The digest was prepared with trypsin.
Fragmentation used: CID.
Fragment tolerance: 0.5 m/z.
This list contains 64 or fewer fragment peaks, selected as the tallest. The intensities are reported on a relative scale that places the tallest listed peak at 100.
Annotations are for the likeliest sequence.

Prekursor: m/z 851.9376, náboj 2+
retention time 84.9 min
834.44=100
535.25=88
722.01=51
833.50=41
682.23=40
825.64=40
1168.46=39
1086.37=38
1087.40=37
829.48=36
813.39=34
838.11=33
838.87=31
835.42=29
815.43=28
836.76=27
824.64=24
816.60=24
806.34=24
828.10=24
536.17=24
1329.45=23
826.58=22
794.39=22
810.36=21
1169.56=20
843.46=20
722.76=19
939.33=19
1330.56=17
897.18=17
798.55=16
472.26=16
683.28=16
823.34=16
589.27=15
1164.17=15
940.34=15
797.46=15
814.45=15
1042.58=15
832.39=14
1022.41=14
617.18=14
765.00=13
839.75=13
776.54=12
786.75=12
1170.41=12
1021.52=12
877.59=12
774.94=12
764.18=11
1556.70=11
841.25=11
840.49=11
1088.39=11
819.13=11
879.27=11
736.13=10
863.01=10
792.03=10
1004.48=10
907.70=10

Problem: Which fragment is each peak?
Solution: 535.25 [y4] | 682.23 [y5] | 810.36 [y6] | 939.33 [y7] | 1086.37 [y8] | 1329.45 [y10] | 722.01 [y11^2+] | 617.18 [b5] | 764.18 [b6] | 1021.52 [b8] | 1168.46 [b9] | 1556.70 [b12] | 589.27 [a5] | 536.17 [y4 13C] | 683.28 [y5 13C] | 1169.56 [b9 13C] | 1330.56 [y10 13C]

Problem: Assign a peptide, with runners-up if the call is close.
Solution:
* FLLGWFEQFPQYK [0.99]